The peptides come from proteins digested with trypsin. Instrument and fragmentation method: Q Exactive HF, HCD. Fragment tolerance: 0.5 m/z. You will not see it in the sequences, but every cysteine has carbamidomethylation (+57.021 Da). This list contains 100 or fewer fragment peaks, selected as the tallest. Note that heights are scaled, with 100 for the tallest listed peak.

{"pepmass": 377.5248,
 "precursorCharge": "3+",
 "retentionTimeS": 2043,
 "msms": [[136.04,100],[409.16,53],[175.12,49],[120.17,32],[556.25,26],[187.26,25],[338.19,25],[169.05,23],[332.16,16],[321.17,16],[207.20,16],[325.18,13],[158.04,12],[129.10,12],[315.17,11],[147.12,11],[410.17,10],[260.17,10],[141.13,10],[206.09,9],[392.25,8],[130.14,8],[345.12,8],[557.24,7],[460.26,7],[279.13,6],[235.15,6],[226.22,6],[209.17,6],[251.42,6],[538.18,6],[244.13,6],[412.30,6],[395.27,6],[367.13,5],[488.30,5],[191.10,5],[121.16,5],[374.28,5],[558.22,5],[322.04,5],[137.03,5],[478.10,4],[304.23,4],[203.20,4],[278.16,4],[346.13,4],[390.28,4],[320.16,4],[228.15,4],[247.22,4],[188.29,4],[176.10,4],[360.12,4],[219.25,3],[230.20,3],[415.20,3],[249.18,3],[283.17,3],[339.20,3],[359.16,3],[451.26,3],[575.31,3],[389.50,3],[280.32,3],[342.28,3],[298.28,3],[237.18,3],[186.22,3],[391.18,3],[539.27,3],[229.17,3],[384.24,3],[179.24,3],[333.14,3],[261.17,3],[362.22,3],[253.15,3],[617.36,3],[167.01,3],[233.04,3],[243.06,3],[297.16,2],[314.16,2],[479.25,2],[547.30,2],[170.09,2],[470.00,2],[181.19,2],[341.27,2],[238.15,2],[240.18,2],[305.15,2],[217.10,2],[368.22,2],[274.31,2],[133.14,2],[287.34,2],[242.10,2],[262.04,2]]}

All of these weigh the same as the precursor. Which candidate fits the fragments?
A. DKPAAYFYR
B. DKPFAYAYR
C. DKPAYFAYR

Which one? C, DKPAYFAYR.

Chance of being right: 0.99
Annotation: 120.17 = immonium F | 136.04 = immonium Y | 158.04 = y1-17 | 175.12 = y1 | 244.13 = b2 | 321.17 = y2-17 | 338.19 = y2 | 409.16 = y3 | 410.17 = y3 isotope | 412.30 = b4 | 556.25 = y4 | 557.24 = y4 isotope | 575.31 = b5